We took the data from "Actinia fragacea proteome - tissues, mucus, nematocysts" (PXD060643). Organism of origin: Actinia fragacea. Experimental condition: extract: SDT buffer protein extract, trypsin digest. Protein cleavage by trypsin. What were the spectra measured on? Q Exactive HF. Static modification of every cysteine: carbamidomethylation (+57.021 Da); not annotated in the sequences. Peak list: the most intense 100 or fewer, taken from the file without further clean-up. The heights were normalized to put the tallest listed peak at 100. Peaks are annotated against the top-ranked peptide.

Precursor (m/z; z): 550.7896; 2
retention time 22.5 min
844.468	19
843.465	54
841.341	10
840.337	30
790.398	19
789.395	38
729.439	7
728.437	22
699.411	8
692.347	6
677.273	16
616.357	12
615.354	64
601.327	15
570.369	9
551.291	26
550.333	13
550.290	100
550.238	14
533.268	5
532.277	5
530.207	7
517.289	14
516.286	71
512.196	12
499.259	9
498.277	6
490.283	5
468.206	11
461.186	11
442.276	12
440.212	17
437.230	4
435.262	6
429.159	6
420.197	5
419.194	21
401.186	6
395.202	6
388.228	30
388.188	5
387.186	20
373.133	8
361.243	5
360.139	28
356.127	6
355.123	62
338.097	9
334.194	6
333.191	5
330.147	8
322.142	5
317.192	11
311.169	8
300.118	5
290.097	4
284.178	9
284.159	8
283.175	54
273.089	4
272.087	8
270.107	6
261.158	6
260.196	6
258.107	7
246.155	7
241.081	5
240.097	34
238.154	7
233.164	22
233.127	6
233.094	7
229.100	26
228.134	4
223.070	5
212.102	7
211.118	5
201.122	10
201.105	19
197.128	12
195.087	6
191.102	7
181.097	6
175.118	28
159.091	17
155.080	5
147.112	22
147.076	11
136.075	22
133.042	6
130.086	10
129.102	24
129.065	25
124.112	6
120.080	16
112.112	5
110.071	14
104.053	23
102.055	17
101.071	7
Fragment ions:
y1 +R	175.118
y2 +A	246.155
y3 +A	317.192
y4 +A	388.228
y5 +Q	516.286
y6 +V	615.354
y7 +L	728.437
y8 +D	843.465
b2 +EQ	258.107
b3 +D	373.133
y5-NH3	499.259
b2-H2O	240.097
b2-NH3	241.081
b3-H2O	355.123
b4-H2O	468.206
a1	102.055
imm. Q	101.071
b3-H2O isotope	356.127
y5 isotope	517.289
y6 isotope	616.357
y7 isotope	729.439
y8 isotope	844.468
Proposed peptide: EQDLVQAAAR, high
Formula: C45H77N15O17 | Theoretical neutral mass: 1099.5622 Da | Mass error: +2.2 ppm | Explained intensity: 33% | Bonds covered: 8 of 9 | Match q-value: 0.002 | Protein match: Acyl-coenzyme A oxidase (LOC116288718, A0A6P8HFP9) | Neutral mass: 1099.565 Da | Stretches of unproven order: E1-Q2